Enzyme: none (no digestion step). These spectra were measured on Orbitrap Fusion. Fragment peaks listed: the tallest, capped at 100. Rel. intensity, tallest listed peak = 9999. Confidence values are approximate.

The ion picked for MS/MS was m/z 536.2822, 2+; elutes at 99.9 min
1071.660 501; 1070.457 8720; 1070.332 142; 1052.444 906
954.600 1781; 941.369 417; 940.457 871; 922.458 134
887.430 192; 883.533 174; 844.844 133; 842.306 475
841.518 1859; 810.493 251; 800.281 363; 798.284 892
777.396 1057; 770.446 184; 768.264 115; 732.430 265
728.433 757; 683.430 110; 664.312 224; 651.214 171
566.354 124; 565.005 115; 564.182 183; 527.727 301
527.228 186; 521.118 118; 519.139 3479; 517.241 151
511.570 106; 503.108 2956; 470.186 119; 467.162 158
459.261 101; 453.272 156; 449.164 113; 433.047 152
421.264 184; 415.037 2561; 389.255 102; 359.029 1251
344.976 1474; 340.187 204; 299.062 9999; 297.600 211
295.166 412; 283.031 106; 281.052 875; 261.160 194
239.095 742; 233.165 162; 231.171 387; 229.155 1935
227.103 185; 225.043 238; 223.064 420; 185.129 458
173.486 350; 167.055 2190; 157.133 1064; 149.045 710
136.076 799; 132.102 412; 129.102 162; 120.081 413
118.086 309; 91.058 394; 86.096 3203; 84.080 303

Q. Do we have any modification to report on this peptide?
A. Yes, oxidation on M6.

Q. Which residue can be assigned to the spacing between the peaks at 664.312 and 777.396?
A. The residue mass of leucine or isoleucine (L/I) is 113.084, which matches the gap of 113.084.

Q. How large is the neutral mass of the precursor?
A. That works out to 1070.550 Da: (m/z − 1.00728) × 2.

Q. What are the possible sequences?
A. ALAGGM(ox)FLYI - 99%

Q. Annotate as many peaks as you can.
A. 132.102 (y1), 295.166 (y2), 887.430 (y8), 185.129 (b2), 517.241 (b6), 664.312 (b7), 777.396 (b8), 940.457 (b9), 922.458 (b9-H2O), 157.133 (a2), 86.096 (Imm-L/I), 120.081 (Imm-F), 136.076 (Imm-Y)

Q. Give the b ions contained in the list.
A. b2, b6, b7, b8 and b9.

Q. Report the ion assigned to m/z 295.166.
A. The peak at m/z 295.166 belongs to y2, i.e. the last 2 residues (YI), charge 1+.